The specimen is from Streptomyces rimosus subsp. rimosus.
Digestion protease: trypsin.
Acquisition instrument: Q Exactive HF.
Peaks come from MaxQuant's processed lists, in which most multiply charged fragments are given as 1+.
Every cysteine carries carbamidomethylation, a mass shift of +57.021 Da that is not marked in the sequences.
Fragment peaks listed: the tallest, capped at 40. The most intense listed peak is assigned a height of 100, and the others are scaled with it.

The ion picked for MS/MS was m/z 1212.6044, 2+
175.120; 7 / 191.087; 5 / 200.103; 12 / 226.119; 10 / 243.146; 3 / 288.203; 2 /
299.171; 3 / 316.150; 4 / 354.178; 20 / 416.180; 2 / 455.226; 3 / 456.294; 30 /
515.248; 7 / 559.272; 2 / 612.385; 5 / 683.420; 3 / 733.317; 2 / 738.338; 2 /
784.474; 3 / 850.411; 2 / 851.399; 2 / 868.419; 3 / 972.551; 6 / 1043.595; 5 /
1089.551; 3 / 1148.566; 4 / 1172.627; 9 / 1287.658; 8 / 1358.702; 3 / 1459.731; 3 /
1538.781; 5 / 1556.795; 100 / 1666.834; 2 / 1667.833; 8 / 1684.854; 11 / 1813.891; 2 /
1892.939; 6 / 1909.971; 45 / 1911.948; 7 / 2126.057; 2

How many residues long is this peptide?
Residue count: 24.

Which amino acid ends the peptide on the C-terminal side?
Arginine, symbol R.

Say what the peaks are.
y1 +R 175.120 | y2 +L 288.203 | y4 +PA 456.294 | y6 +GV 612.385 | y7 +A 683.420 | y8 +T 784.474 | y10 +ST 972.551 | y11 +A 1043.595 | y12 +E 1172.627 | y13 +D 1287.658 | y14 +A 1358.702 | y15 +T 1459.731 | y16 +P 1556.795 | y17 +Q 1684.854 | y19 +PQ 1909.971 | y21 +DT 2126.057 | b2 +AQ 200.103 | b3 +V 299.171 | b5 +DT 515.248 | b8 +PQQ 868.419 | y16-18 1538.781 | y17-18 1666.834 | y17-17 1667.833 | y19-17 1892.939 | b8-18 850.411 | b8-17 851.399 | internal PQ 226.119 | internal VDT 316.150 | internal PQQ 354.178 | internal TPQQ 455.226

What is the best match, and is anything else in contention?
AQVDTPQQPTADEASTTAGVPALR
Posterior probability: 99%
Other candidates: none in contention